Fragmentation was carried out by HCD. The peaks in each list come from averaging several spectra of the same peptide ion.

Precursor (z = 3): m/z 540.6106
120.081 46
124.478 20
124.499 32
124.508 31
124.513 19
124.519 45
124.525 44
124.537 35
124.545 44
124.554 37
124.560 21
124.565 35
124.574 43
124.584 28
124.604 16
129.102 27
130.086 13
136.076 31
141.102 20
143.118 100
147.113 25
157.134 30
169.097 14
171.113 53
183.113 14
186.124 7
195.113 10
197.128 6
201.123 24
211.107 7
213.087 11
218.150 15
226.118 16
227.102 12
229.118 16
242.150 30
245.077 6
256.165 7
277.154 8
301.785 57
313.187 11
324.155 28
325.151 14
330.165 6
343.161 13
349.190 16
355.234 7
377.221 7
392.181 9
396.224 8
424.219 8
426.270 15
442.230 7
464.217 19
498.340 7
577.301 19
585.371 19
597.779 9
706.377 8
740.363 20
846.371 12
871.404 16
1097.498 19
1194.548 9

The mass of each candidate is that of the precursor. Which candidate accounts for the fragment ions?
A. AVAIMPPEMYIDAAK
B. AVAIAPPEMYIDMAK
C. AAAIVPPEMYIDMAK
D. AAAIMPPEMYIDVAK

B, i.e. AVAIAPPEMYIDMAK. Matched ions (b and y): 5 for A, 14 for B, 11 for C and 2 for D.

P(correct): 99%
Marked peaks:
  129.102 y1-H2O+
  130.086 y1-NH3+
  136.076 imm(Y)
  143.118 a2+
  147.113 y1+
  171.113 b2+
  201.123 y2-NH3+
  218.150 y2+
  242.150 b3+
  256.165 AIA internal
  324.155 PPE internal
  349.190 y3+
  355.234 b4+
  392.181 YID internal
  426.270 b5+
  464.217 y4+
  577.301 y5+
  597.779 y10++
  740.363 y6+
  871.404 y7+
  1097.498 y9+
  1194.548 y10+